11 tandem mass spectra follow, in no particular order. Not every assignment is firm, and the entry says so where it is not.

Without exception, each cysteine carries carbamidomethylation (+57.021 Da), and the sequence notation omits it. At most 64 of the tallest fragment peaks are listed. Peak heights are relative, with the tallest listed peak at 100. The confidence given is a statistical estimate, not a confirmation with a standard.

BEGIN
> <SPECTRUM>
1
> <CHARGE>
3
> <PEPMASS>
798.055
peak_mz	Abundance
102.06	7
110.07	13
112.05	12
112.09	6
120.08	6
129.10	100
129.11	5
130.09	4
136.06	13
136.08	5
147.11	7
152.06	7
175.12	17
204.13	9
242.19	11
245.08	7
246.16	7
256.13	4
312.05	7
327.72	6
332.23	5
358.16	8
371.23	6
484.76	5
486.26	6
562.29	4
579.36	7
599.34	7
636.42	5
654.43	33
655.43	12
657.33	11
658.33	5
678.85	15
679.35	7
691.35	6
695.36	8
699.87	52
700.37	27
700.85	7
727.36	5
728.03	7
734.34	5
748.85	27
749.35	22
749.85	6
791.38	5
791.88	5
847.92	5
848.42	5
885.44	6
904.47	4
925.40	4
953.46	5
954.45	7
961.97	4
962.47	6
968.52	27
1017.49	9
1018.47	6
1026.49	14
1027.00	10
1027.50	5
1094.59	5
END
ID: no confident match

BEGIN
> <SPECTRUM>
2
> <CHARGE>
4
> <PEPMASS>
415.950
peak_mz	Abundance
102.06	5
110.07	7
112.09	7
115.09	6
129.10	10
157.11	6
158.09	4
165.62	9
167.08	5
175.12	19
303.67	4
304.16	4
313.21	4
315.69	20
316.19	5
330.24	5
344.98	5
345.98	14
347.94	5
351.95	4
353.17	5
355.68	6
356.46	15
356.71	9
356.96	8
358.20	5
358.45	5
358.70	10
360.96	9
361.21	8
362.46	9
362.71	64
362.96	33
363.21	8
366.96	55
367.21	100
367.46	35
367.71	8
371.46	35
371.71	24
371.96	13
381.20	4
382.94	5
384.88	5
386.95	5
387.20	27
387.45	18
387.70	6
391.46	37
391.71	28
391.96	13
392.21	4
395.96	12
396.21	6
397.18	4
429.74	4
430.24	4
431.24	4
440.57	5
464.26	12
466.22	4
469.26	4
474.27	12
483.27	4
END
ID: none found

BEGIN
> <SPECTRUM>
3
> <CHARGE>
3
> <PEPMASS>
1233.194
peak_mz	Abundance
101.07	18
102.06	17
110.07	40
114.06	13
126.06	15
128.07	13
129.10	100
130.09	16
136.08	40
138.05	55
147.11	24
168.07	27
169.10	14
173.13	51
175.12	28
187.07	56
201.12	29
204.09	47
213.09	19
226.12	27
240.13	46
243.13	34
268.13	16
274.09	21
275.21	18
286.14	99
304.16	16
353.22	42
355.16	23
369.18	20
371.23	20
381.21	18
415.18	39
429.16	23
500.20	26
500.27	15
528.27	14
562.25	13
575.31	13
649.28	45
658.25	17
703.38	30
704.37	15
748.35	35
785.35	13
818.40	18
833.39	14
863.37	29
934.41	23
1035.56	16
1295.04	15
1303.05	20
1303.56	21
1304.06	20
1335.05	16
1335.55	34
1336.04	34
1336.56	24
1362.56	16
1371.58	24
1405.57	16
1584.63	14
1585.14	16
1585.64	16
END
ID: unidentified

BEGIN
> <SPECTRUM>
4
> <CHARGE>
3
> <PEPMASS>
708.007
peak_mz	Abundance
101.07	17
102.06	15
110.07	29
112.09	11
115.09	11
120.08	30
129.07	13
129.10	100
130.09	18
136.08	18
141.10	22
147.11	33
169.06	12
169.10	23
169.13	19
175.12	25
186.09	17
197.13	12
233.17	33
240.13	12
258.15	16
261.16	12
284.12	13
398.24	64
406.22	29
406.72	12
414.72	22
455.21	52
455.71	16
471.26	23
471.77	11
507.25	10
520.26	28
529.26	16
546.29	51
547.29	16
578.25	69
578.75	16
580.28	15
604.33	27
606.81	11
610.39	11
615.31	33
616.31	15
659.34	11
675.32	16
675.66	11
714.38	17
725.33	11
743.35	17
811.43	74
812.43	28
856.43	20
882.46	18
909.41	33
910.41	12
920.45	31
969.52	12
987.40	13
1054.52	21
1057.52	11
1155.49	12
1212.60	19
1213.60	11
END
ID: not identified

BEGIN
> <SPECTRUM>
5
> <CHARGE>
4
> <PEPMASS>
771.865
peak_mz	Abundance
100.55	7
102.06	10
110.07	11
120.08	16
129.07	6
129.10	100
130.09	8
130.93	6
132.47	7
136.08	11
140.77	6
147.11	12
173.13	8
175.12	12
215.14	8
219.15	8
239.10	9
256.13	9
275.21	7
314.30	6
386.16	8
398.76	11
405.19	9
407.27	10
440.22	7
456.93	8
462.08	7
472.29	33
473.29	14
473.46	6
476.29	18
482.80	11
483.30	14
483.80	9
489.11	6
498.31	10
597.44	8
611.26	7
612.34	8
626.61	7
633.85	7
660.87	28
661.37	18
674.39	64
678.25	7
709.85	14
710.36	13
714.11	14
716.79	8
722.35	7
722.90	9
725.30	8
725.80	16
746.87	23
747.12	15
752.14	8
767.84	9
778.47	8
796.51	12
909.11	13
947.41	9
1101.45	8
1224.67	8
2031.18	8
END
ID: no confident match

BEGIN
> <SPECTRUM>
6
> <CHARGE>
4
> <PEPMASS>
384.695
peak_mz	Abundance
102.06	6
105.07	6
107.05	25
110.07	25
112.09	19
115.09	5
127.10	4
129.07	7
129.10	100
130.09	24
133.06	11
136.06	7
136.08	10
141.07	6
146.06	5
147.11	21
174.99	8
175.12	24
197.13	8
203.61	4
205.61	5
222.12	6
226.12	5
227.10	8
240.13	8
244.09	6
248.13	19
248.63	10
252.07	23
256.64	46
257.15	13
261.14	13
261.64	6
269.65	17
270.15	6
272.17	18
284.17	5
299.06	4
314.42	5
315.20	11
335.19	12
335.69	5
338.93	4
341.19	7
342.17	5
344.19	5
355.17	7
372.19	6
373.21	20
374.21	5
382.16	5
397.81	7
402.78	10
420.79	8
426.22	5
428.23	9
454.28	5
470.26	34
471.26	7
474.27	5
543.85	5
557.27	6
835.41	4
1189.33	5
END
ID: KM[Oxidation]PPAYS[Phospho]PHKKR
Reliability: very weak, 35%
Also possible: KM[Oxidation]PPAY[Phospho]SPHKKR (very weak, 10%)
Same sequence; the site is what is uncertain.
What each peak is for the leading candidate:
110.07  Imm-H
136.08  Imm-Y
175.12  y(1)
248.13  a(2)
355.17  b(3)-H2O
373.21  b(3)
374.21  b(3)+i
470.26  b(4)
471.26  b(4)+i

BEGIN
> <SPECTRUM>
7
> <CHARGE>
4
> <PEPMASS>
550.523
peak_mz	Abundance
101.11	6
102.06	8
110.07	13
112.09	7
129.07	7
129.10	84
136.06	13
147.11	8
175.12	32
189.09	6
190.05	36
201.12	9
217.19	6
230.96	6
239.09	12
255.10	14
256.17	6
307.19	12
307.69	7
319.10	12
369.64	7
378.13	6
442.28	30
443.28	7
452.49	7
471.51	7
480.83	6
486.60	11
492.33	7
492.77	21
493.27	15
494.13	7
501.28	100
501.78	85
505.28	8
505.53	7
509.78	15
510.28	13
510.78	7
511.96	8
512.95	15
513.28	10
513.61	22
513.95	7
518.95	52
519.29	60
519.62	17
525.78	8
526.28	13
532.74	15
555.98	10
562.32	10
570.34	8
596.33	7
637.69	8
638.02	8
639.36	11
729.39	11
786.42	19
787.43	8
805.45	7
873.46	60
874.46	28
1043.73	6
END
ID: not identified

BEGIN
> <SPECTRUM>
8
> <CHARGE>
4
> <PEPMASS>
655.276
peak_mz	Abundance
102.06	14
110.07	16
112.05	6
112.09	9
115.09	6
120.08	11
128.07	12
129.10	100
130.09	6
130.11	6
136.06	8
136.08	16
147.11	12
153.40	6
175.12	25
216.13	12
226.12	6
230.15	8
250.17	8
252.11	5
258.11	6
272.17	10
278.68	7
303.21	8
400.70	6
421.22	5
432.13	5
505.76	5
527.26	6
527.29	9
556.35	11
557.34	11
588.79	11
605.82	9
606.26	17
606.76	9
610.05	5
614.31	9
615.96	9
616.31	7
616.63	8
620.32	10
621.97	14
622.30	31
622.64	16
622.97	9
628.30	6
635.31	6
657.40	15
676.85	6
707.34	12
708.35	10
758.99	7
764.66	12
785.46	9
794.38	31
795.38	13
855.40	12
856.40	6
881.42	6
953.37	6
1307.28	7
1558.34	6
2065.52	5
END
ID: unidentified

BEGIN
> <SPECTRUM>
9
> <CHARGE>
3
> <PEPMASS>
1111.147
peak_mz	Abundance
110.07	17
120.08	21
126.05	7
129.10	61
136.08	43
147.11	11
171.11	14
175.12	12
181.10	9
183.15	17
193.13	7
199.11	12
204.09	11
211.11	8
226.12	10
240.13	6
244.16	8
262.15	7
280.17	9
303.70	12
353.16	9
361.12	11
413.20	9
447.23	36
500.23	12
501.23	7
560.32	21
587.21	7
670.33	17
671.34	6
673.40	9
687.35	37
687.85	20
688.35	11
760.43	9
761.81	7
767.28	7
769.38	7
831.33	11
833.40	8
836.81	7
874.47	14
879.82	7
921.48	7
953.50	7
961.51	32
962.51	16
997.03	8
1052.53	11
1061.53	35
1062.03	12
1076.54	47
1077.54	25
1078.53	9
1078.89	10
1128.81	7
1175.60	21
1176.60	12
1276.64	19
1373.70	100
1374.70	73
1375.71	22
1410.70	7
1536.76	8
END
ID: not identified

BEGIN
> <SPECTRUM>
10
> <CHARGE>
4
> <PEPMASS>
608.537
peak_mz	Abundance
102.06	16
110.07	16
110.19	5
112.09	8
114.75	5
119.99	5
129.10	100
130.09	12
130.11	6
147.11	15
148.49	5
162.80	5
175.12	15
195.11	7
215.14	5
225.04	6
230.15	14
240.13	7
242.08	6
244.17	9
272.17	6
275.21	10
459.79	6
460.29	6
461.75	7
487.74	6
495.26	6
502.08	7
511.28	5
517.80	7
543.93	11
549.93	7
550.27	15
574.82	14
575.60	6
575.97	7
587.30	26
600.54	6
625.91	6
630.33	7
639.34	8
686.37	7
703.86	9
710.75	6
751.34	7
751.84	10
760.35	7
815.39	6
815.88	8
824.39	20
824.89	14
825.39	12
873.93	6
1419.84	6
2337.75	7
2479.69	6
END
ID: no confident match

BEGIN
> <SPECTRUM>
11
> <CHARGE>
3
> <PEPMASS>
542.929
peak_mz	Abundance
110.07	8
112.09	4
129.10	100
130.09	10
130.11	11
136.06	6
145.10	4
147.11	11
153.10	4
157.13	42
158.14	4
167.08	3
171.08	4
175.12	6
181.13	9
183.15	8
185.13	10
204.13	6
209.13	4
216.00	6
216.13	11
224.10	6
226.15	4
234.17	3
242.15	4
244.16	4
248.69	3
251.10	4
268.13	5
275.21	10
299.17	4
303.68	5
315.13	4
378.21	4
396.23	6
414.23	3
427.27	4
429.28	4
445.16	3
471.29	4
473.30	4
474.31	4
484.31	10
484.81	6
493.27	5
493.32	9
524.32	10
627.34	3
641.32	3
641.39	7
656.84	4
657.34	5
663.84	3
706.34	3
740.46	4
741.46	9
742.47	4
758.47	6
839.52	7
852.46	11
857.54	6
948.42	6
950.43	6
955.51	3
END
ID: no peptide assigned

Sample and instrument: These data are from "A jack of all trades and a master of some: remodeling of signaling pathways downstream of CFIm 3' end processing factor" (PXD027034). This one is from Homo sapiens. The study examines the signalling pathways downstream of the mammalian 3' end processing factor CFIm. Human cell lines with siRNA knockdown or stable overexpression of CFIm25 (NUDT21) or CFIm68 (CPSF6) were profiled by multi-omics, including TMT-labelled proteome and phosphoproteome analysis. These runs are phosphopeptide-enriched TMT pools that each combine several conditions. MS instrument: Q Exactive HF. Fragment tolerance: 0.5 m/z.